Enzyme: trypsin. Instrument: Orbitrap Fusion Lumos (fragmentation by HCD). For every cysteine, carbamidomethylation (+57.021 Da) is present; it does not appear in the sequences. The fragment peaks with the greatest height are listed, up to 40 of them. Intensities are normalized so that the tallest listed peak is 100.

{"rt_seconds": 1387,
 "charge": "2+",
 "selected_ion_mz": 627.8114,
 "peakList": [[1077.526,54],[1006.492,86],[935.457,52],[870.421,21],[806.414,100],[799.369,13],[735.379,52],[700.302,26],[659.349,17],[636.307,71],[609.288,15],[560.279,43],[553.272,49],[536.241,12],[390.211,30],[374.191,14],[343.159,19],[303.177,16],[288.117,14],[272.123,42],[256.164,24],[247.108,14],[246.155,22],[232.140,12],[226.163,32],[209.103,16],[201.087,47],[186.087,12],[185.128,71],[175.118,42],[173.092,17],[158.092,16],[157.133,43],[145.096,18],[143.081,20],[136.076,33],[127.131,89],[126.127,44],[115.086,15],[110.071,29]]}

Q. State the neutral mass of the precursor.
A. 1253.608 Da [(m/z − 1.00728) × 2].

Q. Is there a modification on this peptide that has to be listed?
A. Yes; oxidation on M7.

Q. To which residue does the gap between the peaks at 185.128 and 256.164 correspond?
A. Gap of 71.036 observed, consistent with residue mass 71.037 for alanine (A).

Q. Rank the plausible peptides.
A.
#1 IAAEAVM(ox)YSAGR (high, 99%)

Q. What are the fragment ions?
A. 136.076 imm(Y); 157.133 a(2); 158.092 y(1)-17; 175.118 y(1); 185.128 b(2); 232.140 y(2); 256.164 b(3); 272.123 internal-AAE; 303.177 y(3); 343.159 internal-AAEA; 390.211 y(4); 536.241 y(5)-17; 553.272 y(5); 636.307 y(6)-64; 700.302 y(6); 735.379 y(7)-64; 799.369 y(7); 806.414 y(8)-64; 870.421 y(8); 935.457 y(9)-64; 1006.492 y(10)-64; 1077.526 y(11)-64

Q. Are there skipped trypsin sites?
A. It has none.

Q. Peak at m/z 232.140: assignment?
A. m/z 232.140 is identified as y(2), representing the last 2 residues (GR), charge 1+.

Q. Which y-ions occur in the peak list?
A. y1, y2, y3, y4, y5, y6, y7 and y8.

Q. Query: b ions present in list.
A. b2 and b3.